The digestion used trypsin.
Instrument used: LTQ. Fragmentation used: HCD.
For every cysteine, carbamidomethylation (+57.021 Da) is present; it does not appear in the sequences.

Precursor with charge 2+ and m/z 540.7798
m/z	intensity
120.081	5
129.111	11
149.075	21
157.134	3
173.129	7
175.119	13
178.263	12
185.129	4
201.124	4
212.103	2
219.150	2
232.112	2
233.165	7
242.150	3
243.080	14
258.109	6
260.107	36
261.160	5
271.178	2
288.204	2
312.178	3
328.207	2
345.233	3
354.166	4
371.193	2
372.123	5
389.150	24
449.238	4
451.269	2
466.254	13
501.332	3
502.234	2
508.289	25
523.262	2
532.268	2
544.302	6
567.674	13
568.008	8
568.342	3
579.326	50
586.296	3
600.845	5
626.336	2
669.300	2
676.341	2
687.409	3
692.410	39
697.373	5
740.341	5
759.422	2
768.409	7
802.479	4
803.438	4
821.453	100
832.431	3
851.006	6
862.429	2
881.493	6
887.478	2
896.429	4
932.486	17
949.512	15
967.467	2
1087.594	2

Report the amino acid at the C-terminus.
That is arginine (R).

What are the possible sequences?
MQEIAGYIR (very strong)

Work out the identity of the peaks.
IA-CO internal (157.13); y1 (175.12); IA internal (185.13); a2 (232.11); IAG internal (242.15); b2-NH3 (243.08); QE internal (258.11); b2 (260.11); y2-NH3 (271.18); y2 (288.20); QEI internal (371.19); b3-NH3 (372.12); b3 (389.15); y3 (451.27); y8-H2O++ (466.25); b4 (502.23); y4 (508.29); prec-NH3++ (532.27); y5 (579.33); y6 (692.41); y7-H2O (803.44); y7 (821.45); y8-NH3 (932.49); y8 (949.51)

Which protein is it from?
K(+)-insensitive pyrophosphate-energized proton pump (rrpP, Q2KA06), residues 35 to 43.

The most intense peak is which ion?
The ion at m/z 821.453 is y7, corresponding to the last 7 residues (EIAGYIR), charge 1+.